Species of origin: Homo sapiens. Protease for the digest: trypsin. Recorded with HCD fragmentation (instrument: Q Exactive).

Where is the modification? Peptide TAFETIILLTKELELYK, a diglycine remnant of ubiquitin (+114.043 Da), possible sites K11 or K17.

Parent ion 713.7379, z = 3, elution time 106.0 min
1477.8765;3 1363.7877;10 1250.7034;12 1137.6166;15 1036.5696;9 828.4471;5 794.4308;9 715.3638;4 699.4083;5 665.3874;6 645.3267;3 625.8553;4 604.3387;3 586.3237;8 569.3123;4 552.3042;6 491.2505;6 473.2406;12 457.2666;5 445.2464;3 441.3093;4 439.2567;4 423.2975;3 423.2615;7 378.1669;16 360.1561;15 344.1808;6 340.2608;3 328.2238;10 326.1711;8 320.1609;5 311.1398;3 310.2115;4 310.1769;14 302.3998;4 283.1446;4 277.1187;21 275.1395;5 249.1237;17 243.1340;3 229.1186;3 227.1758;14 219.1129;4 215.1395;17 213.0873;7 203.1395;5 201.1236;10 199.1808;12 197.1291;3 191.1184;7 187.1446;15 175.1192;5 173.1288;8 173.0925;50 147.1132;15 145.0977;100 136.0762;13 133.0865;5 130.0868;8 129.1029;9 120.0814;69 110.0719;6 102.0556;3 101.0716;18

The modification lies on K11, hence TAFETIILLTK[GG]ELELYK. The fragment evidence, y1 at 147.1132, y2 at 310.1769 and y6 at 794.4308, agrees with K11 but not with K17.

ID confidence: 99%
Peak annotations:
imm E 102.0556
imm F 120.0814
y1-H2O 129.1029
y1-NH3 130.0868
imm Y 136.0762
a2 145.0977
y1 147.1132
b2 173.0925
internal TI-CO 187.1446
internal AF-CO 191.1184
internal TI-H2O 197.1291
internal II-CO 199.1808
internal TI 215.1395
internal AF 219.1129
internal II 227.1758
internal EL 243.1340
internal FE-CO 249.1237
internal FE 277.1187
y2 310.1769
internal TII-H2O 310.2115
b3 320.1609
internal ETI-H2O 326.1711
internal TII 328.2238
internal IIL 340.2608
internal ETI 344.1808
internal FET-H2O 360.1561
internal FET 378.1669
y3 423.2615
internal TIIL 441.3093
internal ETII 457.2666
internal FETI 491.2505
y4 552.3042
y8++ 569.3123
internal LTK[GG]E 586.3237
y9++ 625.8553
b6-H2O 645.3267
y5 665.3874
y6 794.4308
y7 1036.5696
y8 1137.6166
y9 1250.7034
y10 1363.7877